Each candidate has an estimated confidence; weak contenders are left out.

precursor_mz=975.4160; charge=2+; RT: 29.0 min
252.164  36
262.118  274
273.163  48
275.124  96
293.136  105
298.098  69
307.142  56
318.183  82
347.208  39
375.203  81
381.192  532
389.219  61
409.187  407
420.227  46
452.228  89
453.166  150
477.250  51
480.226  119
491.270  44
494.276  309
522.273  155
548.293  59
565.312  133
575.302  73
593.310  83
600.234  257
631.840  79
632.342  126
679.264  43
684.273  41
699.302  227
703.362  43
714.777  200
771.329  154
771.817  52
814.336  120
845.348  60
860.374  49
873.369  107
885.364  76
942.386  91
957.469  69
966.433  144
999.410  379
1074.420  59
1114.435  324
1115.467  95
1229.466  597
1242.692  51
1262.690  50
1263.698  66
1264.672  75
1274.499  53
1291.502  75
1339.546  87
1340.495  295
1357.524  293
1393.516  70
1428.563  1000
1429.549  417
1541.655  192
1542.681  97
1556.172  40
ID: GFGFIAQDDGGADVFC[Carbamidomethyl]HH, confident
Modified residues: carbamidomethylation on C16
Elemental formula: C86H116N24O27S
Error: +0.6 ppm
Cleavages seen: 15 of 17
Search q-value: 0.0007
Protein match: Cold-shock protein CspA (cspA, Q1DBV4)
Peak labels:
262.118  b3
275.124  y2-H2O
293.136  y2
298.098  internal C[Carbamidomethyl]H
318.183  internal GFI
381.192  a4
389.219  internal GFIA
409.187  b4
453.166  y3
494.276  a5
522.273  b5
565.312  a6
575.302  b6-H2O
593.310  b6
600.234  y4
679.264  y12++
699.302  y5
703.362  b7-H2O
714.777  y13++
771.329  y14++
814.336  y6
873.369  y16++
885.364  y7
942.386  y8
999.410  y9
1114.435  y10
1229.466  y11
1340.495  y12-NH3
1357.524  y12
1428.563  y13
1541.655  y14

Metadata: The sample was sourced from Myxococcus xanthus DK 1622. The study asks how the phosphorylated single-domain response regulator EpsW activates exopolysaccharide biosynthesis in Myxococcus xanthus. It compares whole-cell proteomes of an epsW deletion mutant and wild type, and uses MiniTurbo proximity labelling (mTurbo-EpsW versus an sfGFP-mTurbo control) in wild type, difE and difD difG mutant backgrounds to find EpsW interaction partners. Experimental condition: strain: DK1622 background; material: cells. Peptides were produced with trypsin as the protease. How were the spectra acquired? On Orbitrap Exploris 480, using HCD.